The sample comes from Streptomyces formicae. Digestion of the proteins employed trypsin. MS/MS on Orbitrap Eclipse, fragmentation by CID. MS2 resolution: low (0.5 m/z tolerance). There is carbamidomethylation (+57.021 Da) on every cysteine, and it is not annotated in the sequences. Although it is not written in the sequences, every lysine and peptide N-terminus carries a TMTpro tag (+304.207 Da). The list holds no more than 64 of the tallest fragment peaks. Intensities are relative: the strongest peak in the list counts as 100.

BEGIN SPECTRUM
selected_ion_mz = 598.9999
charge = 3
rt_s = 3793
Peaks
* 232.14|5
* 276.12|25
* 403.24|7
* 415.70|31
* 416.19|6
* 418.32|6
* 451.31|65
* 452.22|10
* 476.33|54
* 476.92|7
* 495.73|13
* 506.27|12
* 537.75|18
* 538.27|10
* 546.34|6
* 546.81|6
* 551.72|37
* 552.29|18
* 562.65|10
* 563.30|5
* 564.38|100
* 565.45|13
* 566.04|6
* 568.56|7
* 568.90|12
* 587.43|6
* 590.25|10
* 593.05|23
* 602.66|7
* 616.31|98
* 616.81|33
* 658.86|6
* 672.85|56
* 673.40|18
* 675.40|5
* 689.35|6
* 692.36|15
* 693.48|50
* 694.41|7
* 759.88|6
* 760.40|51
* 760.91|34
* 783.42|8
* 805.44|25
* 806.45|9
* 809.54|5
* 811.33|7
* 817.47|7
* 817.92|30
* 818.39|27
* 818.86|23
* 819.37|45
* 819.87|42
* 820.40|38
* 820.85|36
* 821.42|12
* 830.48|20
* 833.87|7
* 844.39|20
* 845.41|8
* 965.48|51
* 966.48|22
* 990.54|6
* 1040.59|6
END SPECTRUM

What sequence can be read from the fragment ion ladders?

The neutral mass is 1793.978 Da for the 3+ precursor at m/z 598.9999.

Here is the y series, read from the C-terminus and starting from water plus a proton (19.018):
y1 451.31: +432.29 = K(+304.21)
y2 564.38: +113.07 = L/I
y3 693.48: +129.10 = E
y4 830.48: +137.00 = H
y5 990.54: +160.06 = C(+57.02)
What remains between the final y ion and the whole peptide (MH+)? 804.45 = an unread stretch

b ions, from the N-terminus, starting at a proton (1.007):
b1 418.32: +417.31 = L/I with the terminal +304.21
b3 692.36: +274.04 = a gap that could be C(+57.02) + N, or H + H
b4 805.44: +113.08 = L/I
b5 965.48: +160.04 = C(+57.02)

That gives L<274.04>LCHELK; these steps do not settle the rest. L = Leu or Ile.

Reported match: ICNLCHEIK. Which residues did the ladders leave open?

- C[Carbamidomethyl]N: calculated 274.074, observed 274.04
The whole peptide comes to 1793.978 Da, against 1793.978 measured.

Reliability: very strong
Annotation: {"403.24": "b4++", "415.70": "y4++", "418.32": "b1", "451.31": "y1", "452.22": "y1 isotope", "495.73": "y5++", "546.34": "y2-H2O", "551.72": "b6++", "564.38": "y2", "565.45": "y2 isotope", "593.05": "precursor-H2O+++", "616.31": "b7++", "672.85": "b8++", "689.35": "y8++", "692.36": "b3", "693.48": "y3", "694.41": "y3 isotope", "805.44": "b4", "806.45": "b4 isotope", "830.48": "y4", "965.48": "b5", "966.48": "b5 isotope", "990.54": "y5"}